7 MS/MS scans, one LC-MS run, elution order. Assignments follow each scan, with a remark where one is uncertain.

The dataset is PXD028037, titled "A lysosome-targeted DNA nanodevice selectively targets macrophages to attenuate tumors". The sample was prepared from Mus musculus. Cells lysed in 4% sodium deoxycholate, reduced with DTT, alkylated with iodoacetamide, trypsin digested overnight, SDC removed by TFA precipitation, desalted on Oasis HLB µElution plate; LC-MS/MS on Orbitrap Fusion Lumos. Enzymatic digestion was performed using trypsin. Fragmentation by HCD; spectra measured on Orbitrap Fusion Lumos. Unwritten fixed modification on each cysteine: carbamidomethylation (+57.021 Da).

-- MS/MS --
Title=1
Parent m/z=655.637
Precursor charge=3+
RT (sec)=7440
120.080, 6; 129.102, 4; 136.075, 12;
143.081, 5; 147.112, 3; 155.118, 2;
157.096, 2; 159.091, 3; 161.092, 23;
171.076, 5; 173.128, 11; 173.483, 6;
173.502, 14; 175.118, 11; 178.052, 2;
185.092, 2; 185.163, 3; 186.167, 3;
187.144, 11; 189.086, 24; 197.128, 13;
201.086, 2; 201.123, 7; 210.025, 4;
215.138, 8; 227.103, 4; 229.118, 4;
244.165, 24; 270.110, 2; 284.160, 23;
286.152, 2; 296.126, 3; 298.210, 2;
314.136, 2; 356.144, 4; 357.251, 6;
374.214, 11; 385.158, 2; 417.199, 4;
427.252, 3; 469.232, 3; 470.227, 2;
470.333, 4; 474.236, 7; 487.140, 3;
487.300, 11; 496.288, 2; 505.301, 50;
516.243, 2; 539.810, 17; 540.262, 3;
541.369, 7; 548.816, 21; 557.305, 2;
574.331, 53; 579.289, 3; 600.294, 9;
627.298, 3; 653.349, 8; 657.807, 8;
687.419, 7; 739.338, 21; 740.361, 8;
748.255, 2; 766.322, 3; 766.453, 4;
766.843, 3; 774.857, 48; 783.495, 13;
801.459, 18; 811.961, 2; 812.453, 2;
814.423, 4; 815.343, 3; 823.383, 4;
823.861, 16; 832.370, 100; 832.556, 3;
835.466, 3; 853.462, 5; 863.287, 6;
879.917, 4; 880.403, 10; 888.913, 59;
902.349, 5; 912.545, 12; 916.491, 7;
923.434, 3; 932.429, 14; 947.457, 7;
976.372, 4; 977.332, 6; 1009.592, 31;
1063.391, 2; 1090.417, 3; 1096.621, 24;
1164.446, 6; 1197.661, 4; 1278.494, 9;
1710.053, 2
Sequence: none found
Neutral mass: 1963.889 Da

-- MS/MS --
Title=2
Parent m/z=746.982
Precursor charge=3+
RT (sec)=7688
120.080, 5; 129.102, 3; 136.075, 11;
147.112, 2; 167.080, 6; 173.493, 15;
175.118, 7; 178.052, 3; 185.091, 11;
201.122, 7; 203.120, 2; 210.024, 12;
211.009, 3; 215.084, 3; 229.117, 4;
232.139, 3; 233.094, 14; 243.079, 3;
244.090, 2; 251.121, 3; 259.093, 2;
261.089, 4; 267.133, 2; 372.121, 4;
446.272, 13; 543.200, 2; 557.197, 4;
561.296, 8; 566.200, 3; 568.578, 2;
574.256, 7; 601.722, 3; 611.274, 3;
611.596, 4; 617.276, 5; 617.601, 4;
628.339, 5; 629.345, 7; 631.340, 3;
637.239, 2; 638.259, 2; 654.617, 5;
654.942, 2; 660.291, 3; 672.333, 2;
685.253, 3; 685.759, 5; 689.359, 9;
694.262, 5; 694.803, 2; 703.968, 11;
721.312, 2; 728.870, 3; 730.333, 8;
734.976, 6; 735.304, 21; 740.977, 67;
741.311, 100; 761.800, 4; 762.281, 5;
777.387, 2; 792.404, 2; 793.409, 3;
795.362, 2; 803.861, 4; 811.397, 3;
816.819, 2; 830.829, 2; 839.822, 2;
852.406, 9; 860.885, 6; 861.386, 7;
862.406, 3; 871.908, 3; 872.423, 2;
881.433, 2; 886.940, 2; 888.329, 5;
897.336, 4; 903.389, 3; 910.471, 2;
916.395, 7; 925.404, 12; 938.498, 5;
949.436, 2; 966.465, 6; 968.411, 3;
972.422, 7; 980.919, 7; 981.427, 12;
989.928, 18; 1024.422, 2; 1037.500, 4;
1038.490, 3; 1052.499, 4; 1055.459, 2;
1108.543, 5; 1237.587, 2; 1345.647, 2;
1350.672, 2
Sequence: EMEENFALEAANYQDTIGR with a calcium ion in place of two protons (+37.947 Da); the site is not settled (90%)
Organism: Mus musculus
Neutral mass: 2237.924 Da
Peak labels: [(175.118, "y1"), (232.139, "y2"), (446.272, "y4"), (561.296, "y5"), (689.359, "y6"), (852.406, "y7"), (966.465, "y8"), (1037.500, "y9"), (1108.543, "y10"), (638.259, "y11^2"), (694.803, "y12^2"), (730.333, "y13^2"), (803.861, "y14^2"), (860.885, "y15^2"), (925.404, "y16^2"), (617.276, "y16^3"), (989.928, "y17^2"), (660.291, "y17^3"), (1055.459, "y18^2"), (703.968, "y18^3"), (261.089, "b2"), (672.333, "y6-NH3"), (949.436, "y8-NH3"), (721.312, "y13-H2O^2"), (795.362, "y14-NH3^2"), (916.395, "y16-H2O^2"), (980.919, "y17-H2O^2"), (981.427, "y17-NH3^2"), (243.079, "b2-H2O"), (372.121, "b3-H2O"), (762.281, "b6-H2O"), (233.094, "a2"), (740.977, "precursor-H2O^3"), (741.311, "precursor-NH3^3"), (244.090, "int(EN)"), (259.093, "int(EE)"), (120.080, "immonium F"), (136.075, "immonium Y"), (861.386, "y15^2 isotope")]

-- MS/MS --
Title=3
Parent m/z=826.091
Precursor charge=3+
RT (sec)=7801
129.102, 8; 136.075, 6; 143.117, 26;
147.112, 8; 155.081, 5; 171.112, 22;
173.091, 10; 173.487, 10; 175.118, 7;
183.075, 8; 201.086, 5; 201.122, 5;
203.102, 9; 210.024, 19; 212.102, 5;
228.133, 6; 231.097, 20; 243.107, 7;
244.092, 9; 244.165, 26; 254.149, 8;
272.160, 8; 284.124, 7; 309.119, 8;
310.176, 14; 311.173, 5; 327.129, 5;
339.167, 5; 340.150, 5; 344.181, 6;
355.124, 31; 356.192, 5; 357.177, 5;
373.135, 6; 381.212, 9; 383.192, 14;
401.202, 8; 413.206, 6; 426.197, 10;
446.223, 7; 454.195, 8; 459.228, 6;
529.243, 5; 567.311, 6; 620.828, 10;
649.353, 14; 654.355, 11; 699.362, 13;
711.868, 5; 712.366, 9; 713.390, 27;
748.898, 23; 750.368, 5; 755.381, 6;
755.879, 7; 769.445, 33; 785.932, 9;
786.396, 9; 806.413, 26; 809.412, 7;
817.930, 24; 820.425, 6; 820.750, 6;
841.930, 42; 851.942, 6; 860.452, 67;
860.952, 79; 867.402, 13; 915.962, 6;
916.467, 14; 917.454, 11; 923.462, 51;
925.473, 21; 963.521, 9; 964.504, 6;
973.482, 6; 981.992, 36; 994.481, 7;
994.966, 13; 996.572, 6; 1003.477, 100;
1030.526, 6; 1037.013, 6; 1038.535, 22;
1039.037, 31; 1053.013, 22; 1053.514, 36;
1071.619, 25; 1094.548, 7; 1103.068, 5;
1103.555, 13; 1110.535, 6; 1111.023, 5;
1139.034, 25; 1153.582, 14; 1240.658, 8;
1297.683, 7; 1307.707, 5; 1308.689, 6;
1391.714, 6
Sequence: AVTELNEPLSN(deam)EDRNLLSVAYK (80%) or AVTELNEPLSNEDRN(deam)LLSVAYK (20%)
The peaks do not settle the modification site.
Organism: Mus musculus
Neutral mass: 2475.251 Da
Peak labels (top candidate): [(147.112, "y1"), (310.176, "y2"), (381.212, "y3"), (567.311, "y5"), (1307.707, "y11"), (654.355, "y11^2"), (711.868, "y12^2"), (755.381, "y13^2"), (860.452, "y15^2"), (981.992, "y17^2"), (1038.535, "y18^2"), (1103.068, "y19^2"), (1153.582, "y20^2"), (171.112, "b2"), (272.160, "b3"), (401.202, "b4"), (129.102, "y1-H2O"), (851.942, "y15-NH3^2"), (915.962, "y16-H2O^2"), (916.467, "y16-NH3^2"), (973.482, "y17-NH3^2"), (1094.548, "y19-NH3^2"), (254.149, "b3-H2O"), (383.192, "b4-H2O"), (143.117, "a2"), (244.165, "a3"), (820.425, "precursor-NH3^3"), (339.167, "int(ELN-H2O)"), (344.181, "int(TEL)"), (357.177, "int(ELN)"), (413.206, "int(PLSN(deam))"), (136.075, "immonium Y"), (712.366, "y12^2 isotope"), (755.879, "y13^2 isotope"), (860.952, "y15^2 isotope"), (1039.037, "y18^2 isotope")]

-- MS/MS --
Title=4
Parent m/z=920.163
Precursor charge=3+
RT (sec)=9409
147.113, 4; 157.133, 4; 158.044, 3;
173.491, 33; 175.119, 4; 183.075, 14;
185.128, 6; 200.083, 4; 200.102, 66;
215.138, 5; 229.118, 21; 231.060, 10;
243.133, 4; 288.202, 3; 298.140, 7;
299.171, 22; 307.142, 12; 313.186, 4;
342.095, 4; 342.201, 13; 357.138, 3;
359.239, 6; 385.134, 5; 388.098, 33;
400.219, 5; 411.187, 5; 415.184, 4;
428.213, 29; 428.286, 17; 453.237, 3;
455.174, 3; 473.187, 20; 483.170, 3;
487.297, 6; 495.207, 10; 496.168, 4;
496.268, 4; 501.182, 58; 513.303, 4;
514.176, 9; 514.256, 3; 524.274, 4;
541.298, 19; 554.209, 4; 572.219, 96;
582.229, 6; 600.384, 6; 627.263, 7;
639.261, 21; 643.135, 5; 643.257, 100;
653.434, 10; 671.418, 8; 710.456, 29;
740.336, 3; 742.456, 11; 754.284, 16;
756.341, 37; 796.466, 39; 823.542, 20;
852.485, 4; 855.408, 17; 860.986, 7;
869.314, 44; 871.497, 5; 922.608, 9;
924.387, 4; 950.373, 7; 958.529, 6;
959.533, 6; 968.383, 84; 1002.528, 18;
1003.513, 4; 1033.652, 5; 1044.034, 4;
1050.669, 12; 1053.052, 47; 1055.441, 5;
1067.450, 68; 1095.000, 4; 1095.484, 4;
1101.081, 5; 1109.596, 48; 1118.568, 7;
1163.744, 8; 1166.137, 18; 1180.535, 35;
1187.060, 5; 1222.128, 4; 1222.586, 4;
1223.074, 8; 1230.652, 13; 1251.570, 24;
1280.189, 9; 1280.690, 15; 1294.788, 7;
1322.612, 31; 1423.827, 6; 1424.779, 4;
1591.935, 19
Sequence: AQVEIITD(-h2o)GEEPAEMIQVLGPKPALK (70%) or AQVEIITDGE(-h2o)EPAEMIQVLGPKPALK (15%)
The peaks do not settle the modification site.
Organism: Mus musculus
Neutral mass: 2757.467 Da
Peak labels (top candidate): [(147.113, "y1"), (428.286, "y4"), (653.434, "y6"), (710.456, "y7"), (823.542, "y8"), (922.608, "y9"), (1050.669, "y10"), (1163.744, "y11"), (1294.788, "y12"), (1423.827, "y13"), (1591.935, "y15"), (796.466, "y15^2"), (860.986, "y16^2"), (1002.528, "y19^2"), (1053.052, "y20^2"), (1109.596, "y21^2"), (1166.137, "y22^2"), (1230.652, "y23^2"), (1280.189, "y24^2"), (200.102, "b2"), (299.171, "b3"), (428.213, "b4"), (541.298, "b5"), (1033.652, "y10-NH3"), (1044.034, "y20-H2O^2"), (1101.081, "y21-NH3^2"), (1222.128, "y23-NH3^2"), (183.075, "b2-NH3"), (411.187, "b4-NH3"), (524.274, "b5-NH3"), (400.219, "a4"), (513.303, "a5"), (298.140, "int(EPA)"), (342.201, "int(VEI)"), (385.134, "int(TD(-h2o)GE)"), (1280.690, "y24^2 isotope")]

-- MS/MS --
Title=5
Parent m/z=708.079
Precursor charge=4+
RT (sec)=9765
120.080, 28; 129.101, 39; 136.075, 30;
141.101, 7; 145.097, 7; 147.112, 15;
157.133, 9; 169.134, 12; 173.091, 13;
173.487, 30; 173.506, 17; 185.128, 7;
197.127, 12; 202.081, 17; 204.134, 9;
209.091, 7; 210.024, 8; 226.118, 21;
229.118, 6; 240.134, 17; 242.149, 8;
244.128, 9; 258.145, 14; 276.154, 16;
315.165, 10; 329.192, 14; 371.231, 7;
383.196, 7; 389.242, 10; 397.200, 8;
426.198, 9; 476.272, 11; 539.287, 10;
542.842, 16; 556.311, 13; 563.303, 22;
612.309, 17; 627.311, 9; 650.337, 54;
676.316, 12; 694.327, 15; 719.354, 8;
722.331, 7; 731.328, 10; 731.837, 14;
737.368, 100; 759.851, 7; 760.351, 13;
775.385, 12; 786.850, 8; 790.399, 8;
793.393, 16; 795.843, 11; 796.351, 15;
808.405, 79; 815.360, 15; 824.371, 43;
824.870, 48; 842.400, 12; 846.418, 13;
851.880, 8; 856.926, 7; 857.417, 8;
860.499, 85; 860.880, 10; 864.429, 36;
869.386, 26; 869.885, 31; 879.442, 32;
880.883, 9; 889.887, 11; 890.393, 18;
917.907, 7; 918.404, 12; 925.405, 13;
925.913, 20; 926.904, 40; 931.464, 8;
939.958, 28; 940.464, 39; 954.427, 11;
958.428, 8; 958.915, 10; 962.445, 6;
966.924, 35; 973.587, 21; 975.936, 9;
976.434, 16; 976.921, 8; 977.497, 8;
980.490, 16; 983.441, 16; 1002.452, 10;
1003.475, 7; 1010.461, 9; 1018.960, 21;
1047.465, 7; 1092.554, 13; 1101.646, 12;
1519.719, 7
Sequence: EKLCYVALDFEQEMATAASSSSLEK + a sodium ion in place of a proton (+21.982 Da) (site open) (90%)
Neutral mass: 2828.287 Da
Peak labels: [(147.112, "y1"), (276.154, "y2"), (389.242, "y3"), (476.272, "y4"), (563.303, "y5"), (650.337, "y6"), (737.368, "y7"), (808.405, "y8"), (879.442, "y9"), (980.490, "y10"), (731.328, "y14^2"), (795.843, "y15^2"), (869.386, "y16^2"), (926.904, "y17^2"), (983.441, "y18^2"), (1018.960, "y19^2"), (258.145, "b2"), (371.231, "b3"), (694.327, "b5"), (793.393, "b6"), (397.200, "b6^2"), (864.429, "b7"), (824.371, "b13^2"), (889.887, "b14^2"), (925.405, "b15^2"), (975.936, "b16^2"), (129.101, "y1-H2O"), (719.354, "y7-H2O"), (790.399, "y8-H2O"), (722.331, "y14-H2O^2"), (786.850, "y15-H2O^2"), (860.880, "y16-NH3^2"), (240.134, "b2-H2O"), (676.316, "b5-H2O"), (775.385, "b6-H2O"), (846.418, "b7-H2O"), (815.360, "b13-H2O^2"), (880.883, "b14-H2O^2"), (966.924, "b16-H2O^2"), (1002.452, "b17-H2O^2"), (145.097, "int(AT-CO)"), (157.133, "int(AL-CO)"), (173.091, "int(AT)"), (185.128, "int(AL)"), (226.118, "int(ATA-H2O)"), (229.118, "int(LD)"), (244.128, "int(ATA)"), (315.165, "int(ATAA)"), (120.080, "immonium F"), (136.075, "immonium Y"), (796.351, "y15^2 isotope"), (824.870, "b13^2 isotope"), (869.885, "y16^2 isotope"), (890.393, "b14^2 isotope"), (925.913, "b15^2 isotope"), (976.434, "b16^2 isotope")]

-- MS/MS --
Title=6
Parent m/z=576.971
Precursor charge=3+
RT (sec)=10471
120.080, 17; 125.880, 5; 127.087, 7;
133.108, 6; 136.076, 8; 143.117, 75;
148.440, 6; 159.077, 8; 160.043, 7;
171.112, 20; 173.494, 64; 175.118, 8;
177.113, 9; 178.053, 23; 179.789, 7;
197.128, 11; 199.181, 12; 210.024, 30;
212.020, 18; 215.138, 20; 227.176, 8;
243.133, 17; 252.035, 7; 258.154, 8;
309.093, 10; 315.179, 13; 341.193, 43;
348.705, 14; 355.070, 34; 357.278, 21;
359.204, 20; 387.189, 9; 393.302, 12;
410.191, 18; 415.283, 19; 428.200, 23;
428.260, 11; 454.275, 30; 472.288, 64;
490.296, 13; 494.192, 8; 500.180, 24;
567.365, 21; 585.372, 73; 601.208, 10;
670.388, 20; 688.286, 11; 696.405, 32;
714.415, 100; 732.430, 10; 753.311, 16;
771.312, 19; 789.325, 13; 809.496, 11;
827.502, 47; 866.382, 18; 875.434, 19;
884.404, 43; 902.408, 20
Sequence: no peptide assigned
Neutral mass: 1727.891 Da

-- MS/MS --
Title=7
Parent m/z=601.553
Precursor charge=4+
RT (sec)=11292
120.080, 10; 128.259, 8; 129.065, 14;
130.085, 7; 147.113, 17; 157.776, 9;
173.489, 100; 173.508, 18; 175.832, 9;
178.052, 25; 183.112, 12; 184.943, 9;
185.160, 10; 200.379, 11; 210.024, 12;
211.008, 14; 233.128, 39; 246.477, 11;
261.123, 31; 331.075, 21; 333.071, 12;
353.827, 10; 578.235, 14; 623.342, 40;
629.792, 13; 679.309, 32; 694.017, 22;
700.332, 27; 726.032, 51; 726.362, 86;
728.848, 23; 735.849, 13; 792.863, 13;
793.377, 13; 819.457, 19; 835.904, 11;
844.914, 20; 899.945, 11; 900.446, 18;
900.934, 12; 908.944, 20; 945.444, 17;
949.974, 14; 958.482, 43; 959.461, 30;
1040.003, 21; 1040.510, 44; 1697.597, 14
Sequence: GAVPYVQAFDSLLANPVAEYLK with a calcium ion in place of two protons (+37.947 Da); the site is not settled (40%)
Neutral mass: 2402.183 Da
Peak labels: [(147.113, "y1"), (623.342, "y5"), (819.457, "y7"), (735.849, "y13^2"), (844.914, "y15^2"), (908.944, "y16^2"), (958.482, "y17^2"), (1040.003, "y18^2"), (129.065, "b2"), (130.085, "y1-NH3"), (835.904, "y15-H2O^2"), (899.945, "y16-H2O^2"), (900.446, "y16-NH3^2"), (949.974, "y17-NH3^2"), (120.080, "immonium F"), (1040.510, "y18^2 isotope")]